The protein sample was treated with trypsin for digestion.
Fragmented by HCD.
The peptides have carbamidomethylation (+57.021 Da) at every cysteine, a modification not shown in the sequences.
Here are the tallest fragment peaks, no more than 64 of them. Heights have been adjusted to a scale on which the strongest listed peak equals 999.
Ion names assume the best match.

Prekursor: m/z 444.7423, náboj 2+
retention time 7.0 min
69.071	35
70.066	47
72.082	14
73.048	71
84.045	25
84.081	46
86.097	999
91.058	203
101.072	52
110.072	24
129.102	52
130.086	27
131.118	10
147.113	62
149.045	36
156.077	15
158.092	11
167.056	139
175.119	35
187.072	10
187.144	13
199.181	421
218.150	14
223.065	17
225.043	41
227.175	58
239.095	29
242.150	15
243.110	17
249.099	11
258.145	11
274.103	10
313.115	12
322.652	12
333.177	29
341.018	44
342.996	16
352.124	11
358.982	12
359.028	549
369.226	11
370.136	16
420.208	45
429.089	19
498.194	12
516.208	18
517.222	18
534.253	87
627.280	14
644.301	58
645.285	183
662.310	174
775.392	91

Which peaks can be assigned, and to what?
* 147.113 = y1
* 333.177 = y3
* 420.208 = y4
* 534.253 = y5
* 662.310 = y6
* 775.392 = y7
* 227.175 = b2
* 129.102 = y1-H2O
* 130.086 = y1-NH3
* 258.145 = y2-H2O
* 517.222 = y5-NH3
* 644.301 = y6-H2O
* 645.285 = y6-NH3
* 322.652 = y6-H2O(2+)
* 199.181 = a2
* 187.072 = int(GE)
* 242.150 = int(IQ)
* 243.110 = int(QN)
* 274.103 = int(SGE)
* 84.045 = immonium E-H2O
* 84.081 = immonium K-NH3
* 86.097 = immonium L/I
* 101.072 = immonium Q

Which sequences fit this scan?
IIQNSGEK [99%]